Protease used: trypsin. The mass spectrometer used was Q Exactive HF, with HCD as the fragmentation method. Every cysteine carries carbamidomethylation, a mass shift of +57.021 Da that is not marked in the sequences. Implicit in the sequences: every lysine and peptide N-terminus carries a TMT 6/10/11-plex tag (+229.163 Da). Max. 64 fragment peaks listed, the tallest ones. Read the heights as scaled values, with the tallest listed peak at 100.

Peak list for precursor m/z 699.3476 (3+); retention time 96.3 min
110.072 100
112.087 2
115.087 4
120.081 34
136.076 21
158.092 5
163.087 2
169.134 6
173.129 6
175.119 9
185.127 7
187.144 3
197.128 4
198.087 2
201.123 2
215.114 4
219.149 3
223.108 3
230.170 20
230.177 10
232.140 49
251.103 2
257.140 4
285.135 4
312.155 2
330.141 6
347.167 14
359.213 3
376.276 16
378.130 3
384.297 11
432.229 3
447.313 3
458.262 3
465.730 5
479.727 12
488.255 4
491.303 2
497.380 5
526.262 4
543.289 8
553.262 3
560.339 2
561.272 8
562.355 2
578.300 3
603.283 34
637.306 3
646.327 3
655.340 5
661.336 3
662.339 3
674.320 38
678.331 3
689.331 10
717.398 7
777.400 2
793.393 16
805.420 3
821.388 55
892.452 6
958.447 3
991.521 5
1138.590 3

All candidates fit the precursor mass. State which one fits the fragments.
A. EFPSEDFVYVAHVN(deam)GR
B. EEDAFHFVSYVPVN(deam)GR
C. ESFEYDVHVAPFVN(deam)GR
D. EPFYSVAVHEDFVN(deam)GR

B, i.e. EEDAFHFVSYVPVN(deam)GR.

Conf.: 99%
Peak labels: 110.072 immonium H; 821.388 b5; 232.140 y2; 674.320 b4; 603.283 b3; 120.081 immonium F; 136.076 immonium Y; 230.170 tag ion; 793.393 a5; 347.167 y3; 479.727 b6^2; 175.119 y1; 543.289 y5; 892.452 y8; 330.141 y3-17; 169.134 VP-28 internal; 158.092 y1-17; 991.521 y9; 257.140 FH-28 internal; 526.262 y5-17; 285.135 FH internal; 197.128 VP internal; 488.255 b2; 215.114 y2-17; 646.327 a4; 359.213 b1; 637.306 b9-18^2; 1138.590 y10; 553.262 b7^2; 958.447 b6; 223.108 SY-28 internal; 805.420 y7; 112.087 immonium R-17; 251.103 SY internal; 312.155 PVN(deam) internal